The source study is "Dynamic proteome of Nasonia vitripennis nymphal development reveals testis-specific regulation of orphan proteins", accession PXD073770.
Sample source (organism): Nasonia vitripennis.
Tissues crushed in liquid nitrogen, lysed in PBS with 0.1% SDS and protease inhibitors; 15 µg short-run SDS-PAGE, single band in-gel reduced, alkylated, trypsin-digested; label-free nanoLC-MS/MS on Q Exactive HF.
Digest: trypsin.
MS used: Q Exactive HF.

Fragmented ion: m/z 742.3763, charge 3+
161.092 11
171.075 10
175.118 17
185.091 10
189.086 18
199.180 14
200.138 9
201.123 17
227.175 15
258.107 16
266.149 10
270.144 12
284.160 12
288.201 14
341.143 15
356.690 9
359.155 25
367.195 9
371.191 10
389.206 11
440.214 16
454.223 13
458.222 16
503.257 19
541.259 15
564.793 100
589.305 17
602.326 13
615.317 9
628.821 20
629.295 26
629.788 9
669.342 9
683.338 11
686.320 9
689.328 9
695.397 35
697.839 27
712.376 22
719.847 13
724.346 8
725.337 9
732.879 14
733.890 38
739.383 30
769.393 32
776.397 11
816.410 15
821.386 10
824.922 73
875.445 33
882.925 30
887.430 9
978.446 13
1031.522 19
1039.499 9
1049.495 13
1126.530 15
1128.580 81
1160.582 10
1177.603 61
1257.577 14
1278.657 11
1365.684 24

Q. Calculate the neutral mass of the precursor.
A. 2224.107 Da, obtained as 3 × (m/z − 1.00728).

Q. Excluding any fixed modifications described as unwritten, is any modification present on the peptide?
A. No modifications to list.

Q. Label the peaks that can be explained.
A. 503.257: y4, 602.326: y5, 739.383: y6, 1177.603: y10, 589.305: y10^2+, 1278.657: y11, 1365.684: y12, 732.879: y13^2+, 776.397: y14^2+, 824.922: y15^2+, 875.445: y16^2+, 189.086: b2, 1160.582: y10-NH3, 816.410: y15-NH3^2+, 171.075: b2-H2O, 258.107: b3-H2O, 359.155: b4-H2O, 458.222: b5-H2O, 161.092: a2, 266.149: internal PSV-H2O, 284.160: internal PSV, 371.191: internal PSVS

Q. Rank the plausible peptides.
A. TSSTVTPSVSTPNNIHVNNQK, almost certain